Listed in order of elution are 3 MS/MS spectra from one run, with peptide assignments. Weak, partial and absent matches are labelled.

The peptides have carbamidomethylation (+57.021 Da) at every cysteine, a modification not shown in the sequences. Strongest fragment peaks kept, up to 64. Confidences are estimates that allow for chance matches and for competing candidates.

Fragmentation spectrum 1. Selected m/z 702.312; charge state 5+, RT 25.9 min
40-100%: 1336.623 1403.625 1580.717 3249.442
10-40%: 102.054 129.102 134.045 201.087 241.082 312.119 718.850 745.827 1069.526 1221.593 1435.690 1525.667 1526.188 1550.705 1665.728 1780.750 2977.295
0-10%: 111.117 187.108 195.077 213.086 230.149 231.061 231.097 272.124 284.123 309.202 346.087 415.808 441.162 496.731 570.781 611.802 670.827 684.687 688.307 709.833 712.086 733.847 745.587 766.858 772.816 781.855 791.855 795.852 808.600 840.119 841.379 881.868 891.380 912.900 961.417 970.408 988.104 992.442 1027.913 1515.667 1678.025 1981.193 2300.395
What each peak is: no ion series assigned
Best candidate: unassigned
Observed mass: 3506.524 Da

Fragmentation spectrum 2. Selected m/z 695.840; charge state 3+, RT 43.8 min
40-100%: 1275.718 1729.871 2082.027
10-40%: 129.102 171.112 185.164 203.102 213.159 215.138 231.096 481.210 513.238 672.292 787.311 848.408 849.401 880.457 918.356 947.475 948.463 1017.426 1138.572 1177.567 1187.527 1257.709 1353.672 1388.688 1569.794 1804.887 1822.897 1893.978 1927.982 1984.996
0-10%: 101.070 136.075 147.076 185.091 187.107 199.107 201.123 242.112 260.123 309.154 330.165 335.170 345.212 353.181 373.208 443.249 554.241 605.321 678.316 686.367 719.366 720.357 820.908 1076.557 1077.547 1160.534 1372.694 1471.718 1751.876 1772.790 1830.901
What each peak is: no ion series assigned
Best candidate: unknown
Observed mass: 2084.498 Da
Some peaks fit a peptide that may have been co-isolated: PGPTPSGTNVGSSGRSPSKAVAA, charge 3, m/z 694.69; its peaks: b4 353.181, b19 1751.876, b20 1822.897, y21 1927.982, y22 1984.996

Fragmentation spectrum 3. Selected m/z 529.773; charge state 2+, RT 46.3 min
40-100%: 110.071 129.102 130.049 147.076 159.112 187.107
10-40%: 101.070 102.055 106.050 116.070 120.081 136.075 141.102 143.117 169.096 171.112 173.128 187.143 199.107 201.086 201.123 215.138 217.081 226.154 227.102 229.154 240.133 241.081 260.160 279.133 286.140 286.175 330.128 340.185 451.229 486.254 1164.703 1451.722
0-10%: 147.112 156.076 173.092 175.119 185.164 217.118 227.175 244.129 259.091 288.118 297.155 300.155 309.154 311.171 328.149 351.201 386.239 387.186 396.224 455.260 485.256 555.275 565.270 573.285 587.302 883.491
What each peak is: no ion series assigned
Best candidate: no reliable match
Observed mass: 1057.531 Da

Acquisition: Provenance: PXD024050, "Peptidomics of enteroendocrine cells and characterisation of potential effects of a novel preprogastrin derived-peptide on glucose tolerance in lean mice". Sample organism: Mus musculus. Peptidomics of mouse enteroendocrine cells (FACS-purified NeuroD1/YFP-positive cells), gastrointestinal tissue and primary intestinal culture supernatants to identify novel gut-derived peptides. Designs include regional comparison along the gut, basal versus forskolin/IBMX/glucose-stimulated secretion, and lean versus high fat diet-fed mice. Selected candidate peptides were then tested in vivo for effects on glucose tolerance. The peptides under study were measured in the absence of a protease digestion step. Spectrometer: Q Exactive.